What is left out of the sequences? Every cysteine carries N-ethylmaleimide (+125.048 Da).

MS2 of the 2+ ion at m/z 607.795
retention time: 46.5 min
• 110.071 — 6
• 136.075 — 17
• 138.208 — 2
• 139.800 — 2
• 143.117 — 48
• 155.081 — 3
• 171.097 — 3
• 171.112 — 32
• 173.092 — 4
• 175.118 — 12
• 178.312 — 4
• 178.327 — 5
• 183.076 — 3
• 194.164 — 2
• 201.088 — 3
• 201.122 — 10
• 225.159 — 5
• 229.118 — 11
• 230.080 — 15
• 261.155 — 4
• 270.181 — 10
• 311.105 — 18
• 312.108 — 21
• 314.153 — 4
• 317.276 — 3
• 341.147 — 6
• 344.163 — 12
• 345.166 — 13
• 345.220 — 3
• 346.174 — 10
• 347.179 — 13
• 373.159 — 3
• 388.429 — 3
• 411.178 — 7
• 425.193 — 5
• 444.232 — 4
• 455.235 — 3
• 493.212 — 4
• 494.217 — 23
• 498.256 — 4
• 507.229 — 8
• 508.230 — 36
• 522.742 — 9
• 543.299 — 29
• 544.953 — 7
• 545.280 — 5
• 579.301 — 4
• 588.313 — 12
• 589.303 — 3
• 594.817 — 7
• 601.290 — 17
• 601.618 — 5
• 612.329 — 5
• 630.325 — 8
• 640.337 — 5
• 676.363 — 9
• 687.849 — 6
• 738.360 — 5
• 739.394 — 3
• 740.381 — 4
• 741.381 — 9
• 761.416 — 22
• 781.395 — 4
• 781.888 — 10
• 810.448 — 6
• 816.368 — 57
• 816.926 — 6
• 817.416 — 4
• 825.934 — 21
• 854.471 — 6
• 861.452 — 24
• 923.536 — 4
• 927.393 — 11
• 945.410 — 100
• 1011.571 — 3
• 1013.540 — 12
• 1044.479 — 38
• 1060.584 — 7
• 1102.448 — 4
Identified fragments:
mz,ion
945.410,y7
816.368,y6
143.117,a2
1044.479,y8
171.112,b2
175.118,y1
588.313,y5
927.393,y7-H2O
270.181,b3
522.742,y8²⁺
345.220,y3
Call: GLVECNEAVR
Confidence in the match: 99%
Modifications: only the fixed ones
Chemical formula: C50H83N15O18S
Residues whose order the peaks leave open: G1-L2, N6-E7, A8-V9

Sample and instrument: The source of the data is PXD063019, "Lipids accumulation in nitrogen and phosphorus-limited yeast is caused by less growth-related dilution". Species listed for the study: Yarrowia lipolytica and Rhodotorula toruloides. The sample: strain: IFO0880; material: cells; method: label-free data-dependent acquisition, Orbitrap Fusion Lumos. The digest was prepared with trypsin. Fragmentation was done with HCD.